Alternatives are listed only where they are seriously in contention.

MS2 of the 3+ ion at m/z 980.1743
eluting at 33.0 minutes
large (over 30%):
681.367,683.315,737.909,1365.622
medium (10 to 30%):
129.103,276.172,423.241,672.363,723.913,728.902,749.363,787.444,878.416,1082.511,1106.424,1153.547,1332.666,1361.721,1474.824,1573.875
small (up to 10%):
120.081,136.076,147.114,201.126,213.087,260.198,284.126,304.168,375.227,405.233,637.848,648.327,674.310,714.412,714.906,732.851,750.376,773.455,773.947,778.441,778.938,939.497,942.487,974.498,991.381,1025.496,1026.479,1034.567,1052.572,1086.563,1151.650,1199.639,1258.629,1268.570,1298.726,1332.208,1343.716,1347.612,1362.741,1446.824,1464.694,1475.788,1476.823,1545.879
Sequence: FKFPIRTTPEGSIVPDAGFETGTDDLK
How sure: 99%
Modifications: none
Calculated mass: 2937.4760 Da
Mass error: +8.5 ppm
Share of listed intensity explained: 80%
Cleavages seen: 16 of 26
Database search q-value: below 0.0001
Order not fixed by the main ion series: F1-K2, P4-G11, G22-D24
Identified fragments: Imm-F = 120.081, y_1-H2O = 129.103, y_1 = 147.114, SI internal = 201.126, PD internal = 213.087, y_2 = 260.198, b_2 = 276.172, PEG internal = 284.126, y_3 = 375.227, b_3-H2O = 405.233, b_3 = 423.241, b_11²⁺ = 637.848, y_6 = 648.327, b_12-H2O²⁺ = 672.363, y_13-H2O²⁺ = 674.310, b_12²⁺ = 681.367, y_13²⁺ = 683.315, b_13-H2O²⁺ = 728.902, y_14²⁺ = 732.851, b_13²⁺ = 737.909, y_7 = 749.363, b_14-H2O²⁺ = 778.441, b_14-NH3²⁺ = 778.938, b_14²⁺ = 787.444, y_8 = 878.416, precursor-NH3³⁺ = 974.498, y_9 = 1025.496, y_10 = 1082.511, b_20-H2O²⁺ = 1086.563, y_11 = 1153.547, y_24²⁺ = 1258.629, y_12 = 1268.570, b_12-H2O = 1343.716, y_13-H2O = 1347.612, b_12 = 1361.721, y_13 = 1365.622, a_13 = 1446.824, y_14 = 1464.694, b_13 = 1474.824, a_14 = 1545.879, b_14 = 1573.875

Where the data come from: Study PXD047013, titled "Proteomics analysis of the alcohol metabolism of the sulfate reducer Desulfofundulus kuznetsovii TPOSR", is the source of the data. Sampled organism(s): Desulfofundulus sp. TPOSR. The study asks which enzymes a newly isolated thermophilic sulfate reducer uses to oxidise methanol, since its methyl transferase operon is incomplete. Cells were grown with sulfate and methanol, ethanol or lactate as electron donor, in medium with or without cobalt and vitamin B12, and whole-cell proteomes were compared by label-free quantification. Conditions of this sample: strain: TPOSR (DSM 110707); genome: GCF_011393055.1; material: cells; treatment: lactate (20 mM) as electron donor; time: mid-exponential phase. The protein sample was treated with trypsin for digestion. Measured on Orbitrap Exploris 480 (HCD).